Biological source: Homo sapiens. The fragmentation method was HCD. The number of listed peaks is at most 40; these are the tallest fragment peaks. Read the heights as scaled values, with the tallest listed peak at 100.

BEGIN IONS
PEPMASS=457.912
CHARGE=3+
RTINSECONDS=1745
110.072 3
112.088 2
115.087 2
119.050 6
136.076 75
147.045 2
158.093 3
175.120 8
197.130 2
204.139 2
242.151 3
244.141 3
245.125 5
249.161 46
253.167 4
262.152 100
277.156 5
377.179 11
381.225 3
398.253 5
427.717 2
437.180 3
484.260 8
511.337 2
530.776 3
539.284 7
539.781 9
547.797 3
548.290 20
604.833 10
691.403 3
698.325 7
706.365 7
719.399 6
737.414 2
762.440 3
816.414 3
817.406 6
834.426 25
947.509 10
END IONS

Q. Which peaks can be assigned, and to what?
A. 175.12 is y1+, 262.15 is y2+, 377.18 is y3+, 698.33 is y6+, 427.72 is y7++, 484.26 is y8++, 548.29 is y9++, 604.83 is y10++, 277.16 is b2+, 158.09 is y1-NH3+, 244.14 is y2-H2O+, 245.13 is y2-NH3+, 539.28 is y9-H2O++, 539.78 is y9-NH3++, 249.16 is a2+, 242.15 is internal LQ, 398.25 is internal QIR, 437.18 is internal PSHN[+0.9840], 511.34 is internal LQIR, 110.07 is immonium H, 112.09 is immonium R-NH3, 136.08 is immonium Y

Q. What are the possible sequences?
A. YLQIRPSHN[+0.9840]SR 0.99

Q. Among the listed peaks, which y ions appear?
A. y1, y2, y3, y6, y7, y8, y9 and y10.